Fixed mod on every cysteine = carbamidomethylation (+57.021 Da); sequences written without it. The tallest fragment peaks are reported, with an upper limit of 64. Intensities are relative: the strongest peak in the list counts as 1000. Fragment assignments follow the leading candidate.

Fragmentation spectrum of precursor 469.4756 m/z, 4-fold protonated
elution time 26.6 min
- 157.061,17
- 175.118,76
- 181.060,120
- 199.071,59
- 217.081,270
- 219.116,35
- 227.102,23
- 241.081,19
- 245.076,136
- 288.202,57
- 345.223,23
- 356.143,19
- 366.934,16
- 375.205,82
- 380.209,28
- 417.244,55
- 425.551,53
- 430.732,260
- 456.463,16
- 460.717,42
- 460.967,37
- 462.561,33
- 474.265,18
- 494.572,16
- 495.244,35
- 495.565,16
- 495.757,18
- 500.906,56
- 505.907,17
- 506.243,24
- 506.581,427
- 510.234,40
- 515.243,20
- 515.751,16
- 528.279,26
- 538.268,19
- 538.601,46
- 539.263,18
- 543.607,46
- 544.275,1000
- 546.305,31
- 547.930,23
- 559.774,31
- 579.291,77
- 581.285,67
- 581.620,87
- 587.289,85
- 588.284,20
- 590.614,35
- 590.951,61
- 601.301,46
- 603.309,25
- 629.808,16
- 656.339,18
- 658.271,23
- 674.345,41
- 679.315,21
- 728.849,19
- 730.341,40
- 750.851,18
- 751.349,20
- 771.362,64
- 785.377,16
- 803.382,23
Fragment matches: y1 = 175.118, a2 = 217.081, b2 = 245.076, y3 = 345.223, y6²⁺ = 380.209, y10³⁺ = 425.551, y7²⁺ = 430.732, y4 = 474.265, y12³⁺ = 506.581, y13³⁺ = 544.275, y9²⁺ = 559.774, y14³⁺ = 587.289, y5 = 603.309, y12-NH3²⁺ = 750.851, y12-NH3²⁺ isotope = 751.349
Top candidate: DELNEREETREEAVR
P(correct): 99%
Monoisotopic mass: 1873.8766 Da
Precursor mass error: -1.8 ppm
Matched intensity: 58%
Bonds covered: 11 of 14
Protein match: Retinaldehyde-binding protein 1 (RLBP1, P12271)
Location: 50-64

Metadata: Organism of origin: Homo sapiens. Digestion: trypsin. The technique used to fragment the peptides was HCD.